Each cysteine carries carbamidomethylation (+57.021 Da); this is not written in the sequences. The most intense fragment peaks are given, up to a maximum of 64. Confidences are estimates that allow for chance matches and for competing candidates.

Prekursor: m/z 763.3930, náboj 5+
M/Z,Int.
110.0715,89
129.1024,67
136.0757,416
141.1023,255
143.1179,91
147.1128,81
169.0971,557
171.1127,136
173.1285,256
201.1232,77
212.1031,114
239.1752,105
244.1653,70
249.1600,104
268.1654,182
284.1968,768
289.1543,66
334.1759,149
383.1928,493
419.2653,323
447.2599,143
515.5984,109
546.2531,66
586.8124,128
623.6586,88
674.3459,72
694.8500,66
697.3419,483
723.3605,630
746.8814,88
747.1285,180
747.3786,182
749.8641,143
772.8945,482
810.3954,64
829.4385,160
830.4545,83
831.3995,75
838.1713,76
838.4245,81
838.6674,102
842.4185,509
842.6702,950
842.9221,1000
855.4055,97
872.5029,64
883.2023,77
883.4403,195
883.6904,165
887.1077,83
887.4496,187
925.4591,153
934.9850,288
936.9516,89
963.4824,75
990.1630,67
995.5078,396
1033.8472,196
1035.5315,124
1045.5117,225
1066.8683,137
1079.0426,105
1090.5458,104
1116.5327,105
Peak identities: 147.1128 y1 +K | 872.5029 y8 | 586.8124 y10++ +HY | 694.8500 y12++ +SE | 723.3605 y13++ +G | 772.8945 y14++ +V | 515.5984 y14+++ | 934.9850 y17++ +PNI | 623.6586 y17+++ | 887.1077 y24+++ | 925.4591 y25+++ +D | 995.5078 y27+++ +PL | 1033.8472 y28+++ +D | 1066.8683 y29+++ +V | 1090.5458 y30+++ +A | 171.1127 b2 +LG | 284.1968 b3 +I | 447.2599 b4 +Y | 829.4385 b8 | 129.1024 y1-H2O | 143.1179 a2 | 419.2653 a4 | 268.1654 int PAV | 334.1759 int GIY | 383.1928 int PAVD | 110.0715 imm H | 136.0757 imm Y | 887.4496 y24+++ isotope
Proposed sequence: LGIYPAVDPLDSTSRIMDPNIVGSEHYDVARGVQK 90%
Formula: C167H266N46O54S; Theoretical neutral mass: 3811.9203 Da; Precursor error: +2.2 ppm; Species: Homo sapiens; Residues the ladder does not order: L1-G2, P9-L10, S12-D18, P19-I21, S24-E25, H26-Y27, D28-Q34

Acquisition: Species sampled: Homo sapiens. The sample: method: Q Exactive, LC-MS/MS. The technique used to fragment the peptides was HCD.